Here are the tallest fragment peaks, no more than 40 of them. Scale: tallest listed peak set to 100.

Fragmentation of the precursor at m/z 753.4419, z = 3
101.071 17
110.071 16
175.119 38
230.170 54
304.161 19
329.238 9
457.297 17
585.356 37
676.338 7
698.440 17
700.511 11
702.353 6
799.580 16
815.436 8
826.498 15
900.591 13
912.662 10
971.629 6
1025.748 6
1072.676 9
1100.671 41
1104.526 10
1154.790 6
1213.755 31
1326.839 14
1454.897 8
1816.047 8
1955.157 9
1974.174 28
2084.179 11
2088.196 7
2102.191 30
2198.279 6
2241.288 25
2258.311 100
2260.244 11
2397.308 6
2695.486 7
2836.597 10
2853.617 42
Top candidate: (tmt)-K(tmt)LVIIEGDLERTEER
Confidence: weak
Runners-up: (tmt)-K(tmt)LVILEGELERSEER (very weak)
Different peptides fit this precursor.
Peak identities under the best match: 175.119 y1, 304.161 y2, 1104.526 y9, 700.511 b2, 799.580 b3, 912.662 b4, 1025.748 b5, 1154.790 b6, 1326.839 b8, 1955.157 b13, 2258.311 p, 230.170 whole tag

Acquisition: The material is from Homo sapiens. Sample conditions: material: esophageal biopsy; multiplexed: Barrett's esophagus, paired adjacent normal and non-Barrett's control biopsies. The digest was prepared with trypsin. Data acquired on Q Exactive HF-X. These are deconvoluted peaks, so an ion of higher charge, the precursor included, can appear at its 1+ m/z.